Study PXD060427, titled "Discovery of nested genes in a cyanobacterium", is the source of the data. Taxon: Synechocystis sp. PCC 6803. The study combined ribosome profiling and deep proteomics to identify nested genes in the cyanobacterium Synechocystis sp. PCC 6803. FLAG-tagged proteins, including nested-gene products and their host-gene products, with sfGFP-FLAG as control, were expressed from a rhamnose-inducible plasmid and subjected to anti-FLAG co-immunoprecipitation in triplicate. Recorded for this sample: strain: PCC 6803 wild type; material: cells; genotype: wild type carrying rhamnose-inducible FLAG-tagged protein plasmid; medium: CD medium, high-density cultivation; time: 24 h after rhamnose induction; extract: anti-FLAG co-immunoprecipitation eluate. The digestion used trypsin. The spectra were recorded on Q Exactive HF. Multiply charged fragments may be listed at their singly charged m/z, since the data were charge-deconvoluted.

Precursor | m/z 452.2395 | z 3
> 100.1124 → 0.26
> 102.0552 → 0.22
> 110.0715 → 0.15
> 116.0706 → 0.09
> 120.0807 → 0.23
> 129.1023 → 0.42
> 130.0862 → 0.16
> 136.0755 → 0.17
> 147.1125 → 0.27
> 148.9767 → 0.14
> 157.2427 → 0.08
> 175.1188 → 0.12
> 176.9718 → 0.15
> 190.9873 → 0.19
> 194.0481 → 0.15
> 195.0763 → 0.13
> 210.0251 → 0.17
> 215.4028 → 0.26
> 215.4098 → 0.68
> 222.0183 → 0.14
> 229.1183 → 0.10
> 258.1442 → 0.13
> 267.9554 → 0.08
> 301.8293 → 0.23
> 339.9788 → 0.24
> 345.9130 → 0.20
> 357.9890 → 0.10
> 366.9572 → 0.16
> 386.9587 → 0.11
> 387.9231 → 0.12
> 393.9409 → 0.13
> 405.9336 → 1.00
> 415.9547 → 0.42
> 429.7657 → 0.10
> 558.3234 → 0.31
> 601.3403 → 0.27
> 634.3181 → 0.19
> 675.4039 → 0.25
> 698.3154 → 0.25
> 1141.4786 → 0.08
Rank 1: KATVTGVEM(ox)FQK
Reliability: probable
Backbone bonds with an ion: 3 of 11 | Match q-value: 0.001 | Protein: Elongation factor Tu (tuf, P74227) | Position in protein: 253-264 | Organism: Synechocystis sp.
Peak identities: 102.06 imm E, 120.08 imm F, 129.10 y1-H2O, 130.09 y1-NH3, 147.11 y1, 258.14 y2-NH3, 558.32 b6, 634.32 y5-CH4SO, 698.32 y5